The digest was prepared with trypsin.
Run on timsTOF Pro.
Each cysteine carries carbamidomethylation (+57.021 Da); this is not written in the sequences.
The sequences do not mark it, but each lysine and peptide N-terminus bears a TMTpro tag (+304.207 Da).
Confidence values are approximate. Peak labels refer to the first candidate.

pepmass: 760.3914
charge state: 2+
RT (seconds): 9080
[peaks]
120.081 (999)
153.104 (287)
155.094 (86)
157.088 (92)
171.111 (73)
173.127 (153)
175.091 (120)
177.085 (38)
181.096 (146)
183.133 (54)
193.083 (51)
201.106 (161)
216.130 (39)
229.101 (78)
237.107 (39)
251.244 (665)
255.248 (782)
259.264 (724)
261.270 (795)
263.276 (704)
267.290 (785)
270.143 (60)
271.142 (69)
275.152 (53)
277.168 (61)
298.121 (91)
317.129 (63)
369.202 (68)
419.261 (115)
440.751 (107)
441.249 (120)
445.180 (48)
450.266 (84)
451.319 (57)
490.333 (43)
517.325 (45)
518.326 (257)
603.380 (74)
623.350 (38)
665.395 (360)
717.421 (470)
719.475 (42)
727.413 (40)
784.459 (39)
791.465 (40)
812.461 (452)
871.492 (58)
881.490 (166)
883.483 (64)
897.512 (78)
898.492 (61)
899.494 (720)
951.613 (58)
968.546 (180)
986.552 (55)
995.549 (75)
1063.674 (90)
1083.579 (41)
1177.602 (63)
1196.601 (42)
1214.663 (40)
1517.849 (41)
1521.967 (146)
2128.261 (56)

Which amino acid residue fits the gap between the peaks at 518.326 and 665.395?
The gap comes to 147.069. The residue that fits is phenylalanine (F), residue mass 147.068.

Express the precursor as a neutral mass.
From (m/z − 1.00728) × 2 we get 1518.768 Da.

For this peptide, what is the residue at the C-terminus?
Serine, S.

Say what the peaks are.
120.081 -> imm. F | 193.083 -> y2 | 419.261 -> b1 | 490.333 -> a2 | 518.326 -> b2 | 665.395 -> b3 | 812.461 -> b4 | 881.490 -> b5-H2O | 899.494 -> b5 | 1196.601 -> b8-H2O

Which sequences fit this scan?
NVFFSPMSISS
Confidence: confident
Other contenders: none

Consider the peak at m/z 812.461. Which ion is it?
The peak at m/z 812.461 is the ion b4, which here means the first 4 residues (NVFF), charge 1+.

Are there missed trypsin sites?
No missed sites.